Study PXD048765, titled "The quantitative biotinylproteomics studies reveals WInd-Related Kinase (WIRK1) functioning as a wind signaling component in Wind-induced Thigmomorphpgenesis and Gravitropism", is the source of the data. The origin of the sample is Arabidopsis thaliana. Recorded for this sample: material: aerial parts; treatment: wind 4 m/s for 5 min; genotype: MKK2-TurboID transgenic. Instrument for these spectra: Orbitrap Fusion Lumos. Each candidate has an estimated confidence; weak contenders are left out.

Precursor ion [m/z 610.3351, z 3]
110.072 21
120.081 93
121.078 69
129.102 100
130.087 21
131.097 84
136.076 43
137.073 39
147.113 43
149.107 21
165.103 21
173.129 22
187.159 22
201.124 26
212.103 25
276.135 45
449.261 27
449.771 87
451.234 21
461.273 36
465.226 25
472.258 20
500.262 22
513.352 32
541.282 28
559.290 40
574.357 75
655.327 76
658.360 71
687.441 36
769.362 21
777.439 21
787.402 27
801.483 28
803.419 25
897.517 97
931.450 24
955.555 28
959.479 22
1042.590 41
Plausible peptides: {"KM(+15.99)PVSVESGPNILNSLK": "99%"}
Explained intensity: 52%
Backbone bonds with an ion: 12 of 16
Source protein: Protein SWOLLEN 1 (SWO1, F4JP43)
Taxon: Arabidopsis thaliana
Marked peaks:
mz,ion
129.10,y1-H2O+
449.77,y8++
574.36,y5+
658.36,b6+
276.14,b2+
147.11,y1+
1042.59,y10+
559.29,b5+
461.27,y4+
687.44,y6+
801.48,y7+
541.28,b5-H2O+
955.56,y9+
787.40,b7+
201.12,SL internal
212.10,PN internal
931.45,b9+
173.13,SL-CO internal
130.09,y1-NH3+
777.44,y15++
472.26,b4+